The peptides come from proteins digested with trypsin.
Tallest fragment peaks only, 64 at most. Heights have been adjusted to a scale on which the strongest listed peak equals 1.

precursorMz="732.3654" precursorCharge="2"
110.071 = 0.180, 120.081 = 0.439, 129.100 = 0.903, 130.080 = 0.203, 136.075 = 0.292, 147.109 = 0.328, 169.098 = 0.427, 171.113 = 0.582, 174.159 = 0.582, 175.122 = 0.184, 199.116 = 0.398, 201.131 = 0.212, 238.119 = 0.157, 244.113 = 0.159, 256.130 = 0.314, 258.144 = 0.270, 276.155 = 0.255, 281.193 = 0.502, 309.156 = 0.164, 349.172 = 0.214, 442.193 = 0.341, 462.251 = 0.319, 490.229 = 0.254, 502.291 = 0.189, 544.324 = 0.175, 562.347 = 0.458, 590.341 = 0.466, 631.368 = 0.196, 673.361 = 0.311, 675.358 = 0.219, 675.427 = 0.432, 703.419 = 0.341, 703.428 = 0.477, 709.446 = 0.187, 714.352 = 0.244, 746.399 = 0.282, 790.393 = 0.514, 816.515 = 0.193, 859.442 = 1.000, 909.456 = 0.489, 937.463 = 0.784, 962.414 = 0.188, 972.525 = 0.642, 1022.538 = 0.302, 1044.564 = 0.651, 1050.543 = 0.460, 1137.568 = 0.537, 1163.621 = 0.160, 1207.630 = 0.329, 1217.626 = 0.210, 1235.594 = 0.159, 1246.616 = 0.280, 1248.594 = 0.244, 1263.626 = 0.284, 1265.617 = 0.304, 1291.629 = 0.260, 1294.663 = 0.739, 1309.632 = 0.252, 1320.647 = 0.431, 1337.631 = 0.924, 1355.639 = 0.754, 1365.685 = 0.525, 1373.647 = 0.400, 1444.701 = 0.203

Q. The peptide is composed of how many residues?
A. A total of 12 residues.

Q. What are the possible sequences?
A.
1. PTQDLYDELIEK (prob. 99%)

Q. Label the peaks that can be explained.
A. y2 (276.155) | y5 (631.368) | y6 (746.399) | y7 (909.456) | y8 (1022.538) | y9 (1137.568) | y10 (1265.617) | b4 (442.193) | b8 (962.414) | y2-H2O (258.144) | y10-NH3 (1248.594) | b3-H2O (309.156) | a2 (171.113) | imm. Y (136.075)

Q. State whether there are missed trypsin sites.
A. Count: 0.

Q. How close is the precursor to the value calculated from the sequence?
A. Theoretical m/z = 732.3668, thus error = -2.0 ppm.

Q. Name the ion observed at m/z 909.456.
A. The peak at m/z 909.456 comes from y7, that is, the last 7 residues (YDELIEK), charge 1+.